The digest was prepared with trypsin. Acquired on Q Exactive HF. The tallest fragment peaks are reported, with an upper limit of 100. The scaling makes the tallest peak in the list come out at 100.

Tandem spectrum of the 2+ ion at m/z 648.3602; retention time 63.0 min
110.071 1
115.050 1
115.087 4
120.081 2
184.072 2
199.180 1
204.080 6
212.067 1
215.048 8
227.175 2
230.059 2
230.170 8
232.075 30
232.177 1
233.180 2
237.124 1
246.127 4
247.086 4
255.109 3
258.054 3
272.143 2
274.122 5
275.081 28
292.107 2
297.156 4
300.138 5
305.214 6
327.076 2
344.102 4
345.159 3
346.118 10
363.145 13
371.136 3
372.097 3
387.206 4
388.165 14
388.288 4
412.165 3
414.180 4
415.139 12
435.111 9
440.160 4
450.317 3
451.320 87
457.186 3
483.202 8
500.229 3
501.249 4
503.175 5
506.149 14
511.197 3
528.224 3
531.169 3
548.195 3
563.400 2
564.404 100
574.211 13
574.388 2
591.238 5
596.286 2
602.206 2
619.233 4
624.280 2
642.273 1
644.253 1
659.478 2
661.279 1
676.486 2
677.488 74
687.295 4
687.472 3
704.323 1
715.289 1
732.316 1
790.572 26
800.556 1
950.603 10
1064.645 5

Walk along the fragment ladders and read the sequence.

The precursor at m/z 648.3602, charge 2+, has a neutral mass of 1294.706 Da.

y ladder (C-terminus first), start = water + proton (19.018):
y1 451.320: +432.302 = K(+304.21)
y2 564.404: +113.084 = L/I
y3 677.488: +113.084 = L/I
y4 790.572: +113.084 = L/I
y5 950.603: +160.031 = C(+57.02)
y6 1064.645: +114.042 = N
Difference between MH+ and the last y ion: 231.07 = possibly A + C(+57.02)

b-ion ladder, read starting at the N-terminus, from a single proton (1.007):
b2 232.075: +231.068 = possibly A + C(+57.02)
b3 346.118: +114.043 = N
b4 506.149: +160.031 = C(+57.02)
b5 619.233: +113.084 = L/I
b6 732.316: +113.083 = L/I
The whole peptide (MH+ - H2O) lies 545.39 above the last b ion, matching possibly K(+304.21) + L/I

The steps fix {231.068}NC(+57.02)LLLK(+304.21), where a mass stands for residues that they leave open. Any L could be I.

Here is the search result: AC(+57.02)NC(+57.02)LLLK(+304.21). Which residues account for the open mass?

231.068: AC(+57.02), 231.068 by calculation
The whole peptide comes to 1294.706 Da, against 1294.706 measured.

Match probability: 99%
Identified fragments:
564.404: y2
451.320: y1
677.488: y3
232.075: b2
275.081: int(C(+57.02)N)
790.572: y4
388.165: int(NC(+57.02)L)
506.149: b4
346.118: b3
950.603: y5
435.111: int(C(+57.02)NC(+57.02))
204.080: a2
305.214: cleaved tag
1064.645: y6
591.238: a5
274.122: int(C(+57.02)L)
619.233: b5
387.206: int(C(+57.02)LL)
246.127: int(C(+57.02)L-CO)
247.086: int(C(+57.02)N-CO)
501.249: int(NC(+57.02)LL)
548.195: int(C(+57.02)NC(+57.02)L)
602.206: b5-NH3
659.478: y3-H2O
227.175: int(LL)
715.289: b6-NH3
732.316: b6
199.180: int(LL-CO)
704.323: a6